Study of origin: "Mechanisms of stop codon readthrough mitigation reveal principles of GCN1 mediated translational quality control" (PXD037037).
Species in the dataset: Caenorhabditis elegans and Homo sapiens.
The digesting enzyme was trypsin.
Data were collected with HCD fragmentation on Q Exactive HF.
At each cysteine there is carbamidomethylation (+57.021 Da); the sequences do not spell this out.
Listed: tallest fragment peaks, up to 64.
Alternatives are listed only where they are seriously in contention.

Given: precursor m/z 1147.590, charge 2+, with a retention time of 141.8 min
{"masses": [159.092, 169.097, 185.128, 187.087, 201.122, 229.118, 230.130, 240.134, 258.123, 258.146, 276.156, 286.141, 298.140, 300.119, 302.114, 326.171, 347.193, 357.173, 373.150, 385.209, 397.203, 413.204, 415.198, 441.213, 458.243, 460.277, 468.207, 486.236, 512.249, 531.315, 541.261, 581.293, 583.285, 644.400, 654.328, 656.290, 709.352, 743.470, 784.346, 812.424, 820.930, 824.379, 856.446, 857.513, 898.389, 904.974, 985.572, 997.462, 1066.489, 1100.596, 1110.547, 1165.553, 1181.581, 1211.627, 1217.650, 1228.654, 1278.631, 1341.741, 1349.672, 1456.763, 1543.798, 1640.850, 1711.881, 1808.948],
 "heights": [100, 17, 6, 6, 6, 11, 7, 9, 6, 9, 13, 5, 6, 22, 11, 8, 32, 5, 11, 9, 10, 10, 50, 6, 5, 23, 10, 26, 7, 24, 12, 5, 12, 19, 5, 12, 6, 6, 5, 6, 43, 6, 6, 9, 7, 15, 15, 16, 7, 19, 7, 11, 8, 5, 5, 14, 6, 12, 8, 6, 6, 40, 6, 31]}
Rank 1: LDWAPAPSDLQDQNVLALAEK
Probability: 0.99
Modifications: none
Chemical formula: C102H160N26O34
Theoretical neutral mass: 2293.1590 Da
Protein match: NADP-dependent oxidoreductase domain-containing protein (C07D8.6, P91020)
Residues: 220-240
Protein's organism: Caenorhabditis elegans
Residues whose order the peaks leave open: L1-D2, E20-K21
Peak annotations: 276.16 is y2, 347.19 is y3, 460.28 is y4, 531.32 is y5, 644.40 is y6, 743.47 is y7, 857.51 is y8, 985.57 is y9, 1100.60 is y10, 1228.65 is y11, 1341.74 is y12, 1456.76 is y13, 1543.80 is y14, 1640.85 is y15, 820.93 is y15^2, 1711.88 is y16, 856.45 is y16^2, 1808.95 is y17, 904.97 is y17^2, 229.12 is b2, 415.20 is b3, 486.24 is b4, 583.29 is b5, 654.33 is b6, 258.15 is y2-H2O, 1211.63 is y11-NH3, 812.42 is y15-NH3^2, 201.12 is a2, 458.24 is a4, 169.10 is internal AP, 185.13 is internal LA, 230.13 is internal WA-CO, 240.13 is internal APA, 258.12 is internal WA, 300.12 is internal PSD, 302.11 is internal DW, 373.15 is internal DWA, 385.21 is internal ALAE, 413.20 is internal PSDL, 468.21 is internal PAPSD, 541.26 is internal PSDLQ, 581.29 is internal PAPSDL, 656.29 is internal PSDLQD, 159.09 is imm(W)